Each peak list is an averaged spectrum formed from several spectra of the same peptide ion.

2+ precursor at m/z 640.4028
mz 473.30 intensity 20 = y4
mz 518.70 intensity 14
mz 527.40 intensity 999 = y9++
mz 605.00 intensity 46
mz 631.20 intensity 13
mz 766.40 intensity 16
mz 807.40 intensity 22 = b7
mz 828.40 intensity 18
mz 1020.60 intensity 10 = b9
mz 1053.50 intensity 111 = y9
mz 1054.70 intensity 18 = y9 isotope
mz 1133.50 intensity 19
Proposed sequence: IIPQEILNVIK 0.99
Share of listed intensity explained: 90% | Bond coverage: 3 of 10 | Protein match: Putative nicotinamide mononucleotide adenylyltransferase (SPAC694.03, Q9P7T7) | Protein positions: 231-241 | Order taken from the database: P3-L7, N8-V9, I10-K11

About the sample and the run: The sample was sourced from Schizosaccharomyces pombe. Fragmentation | CID. MS2 resolution: low (0.5 m/z tolerance).